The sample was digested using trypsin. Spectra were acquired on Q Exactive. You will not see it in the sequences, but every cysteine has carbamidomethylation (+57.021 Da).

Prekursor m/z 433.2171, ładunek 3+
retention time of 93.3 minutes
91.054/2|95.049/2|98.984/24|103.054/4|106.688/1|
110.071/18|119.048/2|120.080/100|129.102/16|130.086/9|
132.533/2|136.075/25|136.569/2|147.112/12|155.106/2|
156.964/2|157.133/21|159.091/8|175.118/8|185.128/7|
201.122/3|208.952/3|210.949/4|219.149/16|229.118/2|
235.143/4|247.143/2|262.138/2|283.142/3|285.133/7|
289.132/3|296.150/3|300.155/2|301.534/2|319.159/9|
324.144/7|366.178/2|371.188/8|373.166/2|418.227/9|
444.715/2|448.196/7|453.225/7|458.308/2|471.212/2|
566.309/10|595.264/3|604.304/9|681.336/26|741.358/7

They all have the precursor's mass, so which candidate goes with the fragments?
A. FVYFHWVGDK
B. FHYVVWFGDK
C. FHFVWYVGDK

FVYFHWVGDK, choice A. A count of matched b and y ions gives 9 for A, 5 for B and 5 for C.

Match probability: 0.99
Explained peaks: 110.07 [imm(H)] | 120.08 [imm(F)] | 129.10 [y1-H2O] | 130.09 [y1-NH3] | 136.08 [imm(Y)] | 147.11 [y1] | 159.09 [imm(W)] | 219.15 [a2] | 247.14 [b2] | 262.14 [y2] | 285.13 [internal-FH] | 296.15 [internal-HW-CO] | 319.16 [y3] | 324.14 [internal-HW] | 371.19 [y6 2+] | 418.23 [y4] | 444.72 [y7 2+] | 448.20 [internal-YFH] | 471.21 [internal-FHW] | 604.30 [y5] | 741.36 [y6]